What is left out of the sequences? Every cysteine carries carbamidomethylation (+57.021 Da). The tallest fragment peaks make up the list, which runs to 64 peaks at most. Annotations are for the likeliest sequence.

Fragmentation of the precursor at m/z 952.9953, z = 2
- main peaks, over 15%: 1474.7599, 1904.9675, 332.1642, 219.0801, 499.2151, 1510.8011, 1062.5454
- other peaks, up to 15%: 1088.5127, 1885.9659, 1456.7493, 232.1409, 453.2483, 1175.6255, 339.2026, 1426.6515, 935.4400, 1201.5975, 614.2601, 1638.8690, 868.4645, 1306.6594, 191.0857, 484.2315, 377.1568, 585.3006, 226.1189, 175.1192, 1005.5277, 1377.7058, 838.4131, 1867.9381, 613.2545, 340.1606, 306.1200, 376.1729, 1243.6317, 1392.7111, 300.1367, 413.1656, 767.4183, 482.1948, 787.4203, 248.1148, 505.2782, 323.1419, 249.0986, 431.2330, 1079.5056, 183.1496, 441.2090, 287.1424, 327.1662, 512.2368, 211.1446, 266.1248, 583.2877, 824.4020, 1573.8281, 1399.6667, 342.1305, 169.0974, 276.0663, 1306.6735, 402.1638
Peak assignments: 175.1192 y1 +R; 232.1409 y2 +G; 484.2315 y4 +HD; 767.4183 y7 +IAV; 868.4645 y8 +T; 1005.5277 y9 +H; 1062.5454 y10 +G; 1175.6255 y11 +L; 1306.6735 y12 +M; 1377.7058 y13 +A; 1474.7599 y14 +P; 1573.8281 y15 +V; 787.4203 y15++; 219.0801 b2 +SM; 332.1642 b3 +I; 431.2330 b4 +V; 1456.7493 y14-H2O; 191.0857 a2; 169.0974 internal PA; 300.1367 internal PAM
Call: SMIVPAMLGHTIAVHDGR
Estimated probability: 99%
Modifications: none
Chemical formula: C82H137N25O23S2
Monoisotopic mass: 1903.9761 Da
Intensity explained: 48%
Source protein: Small ribosomal subunit protein uS19 (rpsS, A0ABY3Z4J7)
Position in protein: 38-55
Measured neutral mass: 1903.976 Da
Order taken from the database: S1-M2, I12-V14, H15-D16

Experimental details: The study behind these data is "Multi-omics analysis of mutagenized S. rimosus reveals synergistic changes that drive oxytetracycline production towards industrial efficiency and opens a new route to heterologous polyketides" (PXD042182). Origin (species): Streptomyces rimosus subsp. rimosus. Conditions of this sample: material: cells. Proteins were proteolysed with trypsin. Spectra were acquired on Q Exactive HF. Where isotope peaks gave a fragment's charge, it was converted to its singly charged m/z.